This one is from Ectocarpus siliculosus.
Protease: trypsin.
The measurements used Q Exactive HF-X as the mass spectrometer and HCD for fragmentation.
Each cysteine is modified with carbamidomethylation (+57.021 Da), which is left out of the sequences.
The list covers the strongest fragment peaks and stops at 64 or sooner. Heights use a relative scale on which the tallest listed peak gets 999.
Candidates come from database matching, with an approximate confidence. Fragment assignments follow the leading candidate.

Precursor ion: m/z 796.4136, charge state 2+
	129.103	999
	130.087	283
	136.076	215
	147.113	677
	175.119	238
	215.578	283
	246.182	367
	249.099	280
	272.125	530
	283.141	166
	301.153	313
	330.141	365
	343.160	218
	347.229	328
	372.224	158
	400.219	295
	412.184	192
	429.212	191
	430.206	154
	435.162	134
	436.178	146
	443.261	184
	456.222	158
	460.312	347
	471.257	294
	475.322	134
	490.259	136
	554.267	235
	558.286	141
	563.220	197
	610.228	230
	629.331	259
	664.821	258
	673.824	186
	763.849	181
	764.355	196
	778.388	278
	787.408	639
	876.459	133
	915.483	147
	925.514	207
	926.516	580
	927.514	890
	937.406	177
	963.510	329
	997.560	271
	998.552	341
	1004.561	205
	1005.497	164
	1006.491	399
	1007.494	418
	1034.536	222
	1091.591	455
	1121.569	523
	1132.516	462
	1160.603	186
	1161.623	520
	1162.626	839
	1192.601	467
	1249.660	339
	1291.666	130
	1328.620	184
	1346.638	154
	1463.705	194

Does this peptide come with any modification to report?
No modifications to list.

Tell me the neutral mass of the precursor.
1590.813 Da, the result of (m/z minus 1.00728) times 2.

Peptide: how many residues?
Number of residues: 16.

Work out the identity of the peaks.
129.103 y1-H2O
147.113 y1
787.408 precursor-H2O²⁺
272.125 internal GDV
1121.569 y11
1192.601 y12
1132.516 b12
246.182 y2
460.312 y4
963.510 y9
347.229 y3
301.153 b3
400.219 b4
471.257 b5
130.087 y1-NH3
629.331 b7
664.821 b14-H2O²⁺
1034.536 y10
343.160 internal GDVA
1463.705 y15
673.824 b14²⁺
1328.620 b14-H2O
443.261 a5
283.141 b3-H2O
372.224 a4
1346.638 b14
558.286 b6
876.459 y8
1291.666 y13

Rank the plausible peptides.
KGDVASASTEADLTVK (confidence 99%)

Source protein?
Ribosomal protein L3 (Esi_0110_0046, D7FHR5), residues 321 to 336.

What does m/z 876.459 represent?
m/z 876.459 = y8; the last 8 residues (TEADLTVK), charge 1+.

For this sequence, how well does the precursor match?
The error is +1.6 ppm, given a calculated m/z of 796.4123.